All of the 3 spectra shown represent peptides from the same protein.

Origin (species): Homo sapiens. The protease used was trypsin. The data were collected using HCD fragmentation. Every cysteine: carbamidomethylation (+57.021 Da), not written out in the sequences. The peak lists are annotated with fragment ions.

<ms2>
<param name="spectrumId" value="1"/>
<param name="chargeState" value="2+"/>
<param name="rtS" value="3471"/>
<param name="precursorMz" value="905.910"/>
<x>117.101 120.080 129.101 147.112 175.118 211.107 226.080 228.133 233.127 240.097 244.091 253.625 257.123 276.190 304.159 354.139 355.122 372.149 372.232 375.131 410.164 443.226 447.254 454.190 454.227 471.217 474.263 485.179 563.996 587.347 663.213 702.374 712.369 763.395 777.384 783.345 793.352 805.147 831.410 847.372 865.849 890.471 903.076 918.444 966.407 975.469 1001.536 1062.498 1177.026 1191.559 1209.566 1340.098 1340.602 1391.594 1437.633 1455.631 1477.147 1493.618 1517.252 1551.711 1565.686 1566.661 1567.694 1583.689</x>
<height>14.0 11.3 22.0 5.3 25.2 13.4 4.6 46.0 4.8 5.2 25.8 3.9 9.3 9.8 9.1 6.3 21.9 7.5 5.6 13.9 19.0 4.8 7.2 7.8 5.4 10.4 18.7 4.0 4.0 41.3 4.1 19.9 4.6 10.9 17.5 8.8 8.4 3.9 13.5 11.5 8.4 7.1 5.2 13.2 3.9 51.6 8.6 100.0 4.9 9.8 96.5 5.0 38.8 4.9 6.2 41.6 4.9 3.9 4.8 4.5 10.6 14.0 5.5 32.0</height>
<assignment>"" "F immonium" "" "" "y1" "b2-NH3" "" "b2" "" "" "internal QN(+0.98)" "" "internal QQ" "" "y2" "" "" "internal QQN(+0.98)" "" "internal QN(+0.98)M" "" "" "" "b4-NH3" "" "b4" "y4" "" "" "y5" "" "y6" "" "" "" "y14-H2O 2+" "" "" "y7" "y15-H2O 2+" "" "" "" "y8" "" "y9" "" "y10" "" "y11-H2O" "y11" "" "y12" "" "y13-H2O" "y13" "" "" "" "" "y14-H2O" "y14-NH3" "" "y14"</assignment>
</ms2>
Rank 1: VQQN(+0.98)MFSGSEDIAVER, confident, 98%

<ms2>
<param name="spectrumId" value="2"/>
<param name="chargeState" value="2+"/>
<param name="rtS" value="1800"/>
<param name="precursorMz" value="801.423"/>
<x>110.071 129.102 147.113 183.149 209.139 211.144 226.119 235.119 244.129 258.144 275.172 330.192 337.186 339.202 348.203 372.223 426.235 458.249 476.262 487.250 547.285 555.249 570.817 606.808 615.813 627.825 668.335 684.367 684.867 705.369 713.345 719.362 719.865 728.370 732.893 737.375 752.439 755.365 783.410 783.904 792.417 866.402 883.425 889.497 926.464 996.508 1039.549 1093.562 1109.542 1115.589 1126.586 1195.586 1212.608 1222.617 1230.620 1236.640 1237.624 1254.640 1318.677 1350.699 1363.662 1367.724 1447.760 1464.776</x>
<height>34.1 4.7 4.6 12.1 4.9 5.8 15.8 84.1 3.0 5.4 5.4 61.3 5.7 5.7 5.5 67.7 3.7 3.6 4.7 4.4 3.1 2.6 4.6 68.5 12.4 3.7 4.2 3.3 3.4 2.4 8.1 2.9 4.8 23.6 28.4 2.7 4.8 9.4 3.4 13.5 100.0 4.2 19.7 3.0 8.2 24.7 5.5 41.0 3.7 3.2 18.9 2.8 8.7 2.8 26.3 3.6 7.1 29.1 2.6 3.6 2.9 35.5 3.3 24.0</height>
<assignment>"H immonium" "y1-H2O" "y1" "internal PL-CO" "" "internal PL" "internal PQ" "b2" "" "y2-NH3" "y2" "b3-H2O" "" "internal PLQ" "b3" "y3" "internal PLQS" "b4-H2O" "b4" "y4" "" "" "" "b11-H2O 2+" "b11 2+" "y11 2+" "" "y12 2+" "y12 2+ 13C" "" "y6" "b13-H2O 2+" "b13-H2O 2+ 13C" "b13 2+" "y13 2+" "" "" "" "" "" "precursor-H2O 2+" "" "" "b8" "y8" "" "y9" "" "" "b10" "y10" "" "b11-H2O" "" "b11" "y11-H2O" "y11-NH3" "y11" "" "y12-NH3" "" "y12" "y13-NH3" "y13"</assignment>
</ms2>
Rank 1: HPLQSLGRPEDPQK, confident, 99%

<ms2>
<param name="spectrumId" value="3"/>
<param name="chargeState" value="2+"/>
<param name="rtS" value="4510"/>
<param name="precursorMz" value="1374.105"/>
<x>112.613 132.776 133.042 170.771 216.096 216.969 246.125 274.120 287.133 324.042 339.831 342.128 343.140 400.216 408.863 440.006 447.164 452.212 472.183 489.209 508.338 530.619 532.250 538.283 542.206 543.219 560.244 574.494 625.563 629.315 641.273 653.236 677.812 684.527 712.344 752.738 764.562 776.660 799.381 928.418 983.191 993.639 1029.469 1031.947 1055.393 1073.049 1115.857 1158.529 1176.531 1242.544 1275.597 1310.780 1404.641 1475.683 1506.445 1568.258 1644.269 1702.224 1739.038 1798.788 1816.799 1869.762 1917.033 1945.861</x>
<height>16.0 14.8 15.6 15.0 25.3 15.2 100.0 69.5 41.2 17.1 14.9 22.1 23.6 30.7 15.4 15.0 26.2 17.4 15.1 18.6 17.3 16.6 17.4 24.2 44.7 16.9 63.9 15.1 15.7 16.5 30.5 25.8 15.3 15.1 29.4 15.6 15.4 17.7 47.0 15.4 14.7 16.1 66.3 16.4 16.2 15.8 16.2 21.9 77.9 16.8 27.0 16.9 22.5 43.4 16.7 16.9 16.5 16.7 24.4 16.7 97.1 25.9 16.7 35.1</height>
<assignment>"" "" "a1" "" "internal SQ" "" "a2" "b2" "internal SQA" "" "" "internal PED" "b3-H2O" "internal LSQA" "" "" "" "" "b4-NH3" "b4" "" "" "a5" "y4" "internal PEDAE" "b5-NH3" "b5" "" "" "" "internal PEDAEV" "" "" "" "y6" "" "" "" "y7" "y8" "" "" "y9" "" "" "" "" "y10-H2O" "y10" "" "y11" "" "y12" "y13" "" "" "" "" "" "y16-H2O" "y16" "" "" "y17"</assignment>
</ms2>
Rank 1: CLSQALEEPEDAEVFTESSSYVEK, confident, 99%

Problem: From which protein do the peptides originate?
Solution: Acrosomal protein KIAA1210 (KIAA1210, Q9ULL0).